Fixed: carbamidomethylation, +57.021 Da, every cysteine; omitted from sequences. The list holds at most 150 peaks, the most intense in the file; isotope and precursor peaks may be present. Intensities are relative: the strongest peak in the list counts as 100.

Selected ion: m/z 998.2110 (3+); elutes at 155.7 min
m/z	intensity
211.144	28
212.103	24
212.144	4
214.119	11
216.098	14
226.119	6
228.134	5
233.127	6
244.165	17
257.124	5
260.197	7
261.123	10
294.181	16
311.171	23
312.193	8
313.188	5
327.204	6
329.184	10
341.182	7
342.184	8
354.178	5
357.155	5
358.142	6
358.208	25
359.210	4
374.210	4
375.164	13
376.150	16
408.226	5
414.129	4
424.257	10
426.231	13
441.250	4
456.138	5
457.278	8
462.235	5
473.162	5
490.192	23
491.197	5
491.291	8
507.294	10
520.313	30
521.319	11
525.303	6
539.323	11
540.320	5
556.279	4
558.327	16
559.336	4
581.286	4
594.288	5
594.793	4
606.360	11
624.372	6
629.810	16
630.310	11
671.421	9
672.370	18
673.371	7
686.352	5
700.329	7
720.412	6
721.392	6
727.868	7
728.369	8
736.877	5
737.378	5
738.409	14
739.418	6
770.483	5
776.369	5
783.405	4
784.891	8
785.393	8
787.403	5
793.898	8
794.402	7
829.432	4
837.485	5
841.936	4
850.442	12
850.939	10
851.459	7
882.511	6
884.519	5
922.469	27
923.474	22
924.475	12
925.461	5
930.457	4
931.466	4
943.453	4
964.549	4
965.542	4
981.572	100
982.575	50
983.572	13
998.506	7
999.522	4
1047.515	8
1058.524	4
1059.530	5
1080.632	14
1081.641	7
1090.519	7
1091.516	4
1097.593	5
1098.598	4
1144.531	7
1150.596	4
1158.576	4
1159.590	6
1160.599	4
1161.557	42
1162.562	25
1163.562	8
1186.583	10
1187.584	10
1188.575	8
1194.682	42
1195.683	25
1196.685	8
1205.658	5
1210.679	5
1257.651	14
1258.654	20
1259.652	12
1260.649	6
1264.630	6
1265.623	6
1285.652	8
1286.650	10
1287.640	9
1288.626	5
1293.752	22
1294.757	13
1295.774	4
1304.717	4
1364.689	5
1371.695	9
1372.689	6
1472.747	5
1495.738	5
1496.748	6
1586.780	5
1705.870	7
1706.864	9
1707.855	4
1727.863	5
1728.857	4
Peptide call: NPYDPIKDFAPITNLVNVPNVLTVNPK
Match probability: 0.99
Modified residues: none
Chemical formula: C138H218N34O40
Mass error: +1.4 ppm
Taxon: Cupriavidus metallidurans
Measured neutral mass: 2991.611 Da
Residues whose order the peaks leave open: N1-P2, P5-I6, K7-D8, V21-L22, P26-K27
Annotated peaks: 211.144 [internal-PI] | 212.103 [b2] | 214.119 [internal-VN] | 216.098 [internal-TN] | 228.134 [internal-NL] | 233.127 [internal-PY-CO] | 244.165 [y2] | 261.123 [internal-PY] | 294.181 [internal-PIT-H2O] | 311.171 [internal-NVP] | 312.193 [internal-PIT] | 313.188 [internal-VNV] | 327.204 [y6-H2O(2+)] | 329.184 [internal-ITN] | 341.182 [y3-NH3] | 357.155 [b3-H2O] | 358.142 [b3-NH3] | 358.208 [y3] | 359.210 [y3 M+1] | 375.164 [b3] | 376.150 [internal-PYD] | 424.257 [internal-PNVL] | 457.278 [y4] | 462.235 [internal-KDFA] | 473.162 [b4-NH3] | 490.192 [b4] | 491.197 [b4 M+1] | 491.291 [y9(2+)] | 525.303 [internal-PNVLT] | 539.323 [internal-PITNL] | 558.327 [y5] | 581.286 [b10(2+)] | 624.372 [internal-PNVLTV] | 629.810 [b11(2+)] | 630.310 [b11(2+) M+1] | 672.370 [internal-PIKDFA] | 673.371 [internal-PIKDFA M+1] | 686.352 [b12(2+)] | 700.329 [b6] | 727.868 [b13-H2O(2+)] | 728.369 [b13-NH3(2+)] | 736.877 [b13(2+)] | 737.378 [b13(2+) M+1] | 770.483 [y7] | 784.891 [b14-H2O(2+)] | 785.393 [b14-H2O(2+) M+1] | 793.898 [b14(2+)] | 794.402 [b14(2+) M+1] | 841.936 [b15-NH3(2+)] | 850.442 [b15(2+)] | 850.939 [b15(2+) M+1] | 884.519 [y8] | 943.453 [b8] | 964.549 [y9-NH3] | 981.572 [y9] | 982.575 [y9 M+1] | 983.572 [y9 M+2] | 1080.632 [y10] | 1081.641 [y10 M+1] | 1090.519 [b9] | 1091.516 [b9 M+1] | 1144.531 [b10-NH3] | 1161.557 [b10] | 1162.562 [b10 M+1] | 1163.562 [b10 M+2] | 1194.682 [y11] | 1195.683 [y11 M+1] | 1196.685 [y11 M+2] | 1293.752 [y12] | 1294.757 [y12 M+1] | 1371.695 [b12] | 1372.689 [b12 M+1] | 1472.747 [b13] | 1586.780 [b14]

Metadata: Material from Cupriavidus metallidurans CH34 was analysed. Recorded for this sample: medium: Tris-buffered mineral salt medium with sodium gluconate. The digest was prepared with trypsin. MS instrument: Orbitrap Exploris 480 | fragmentation: HCD.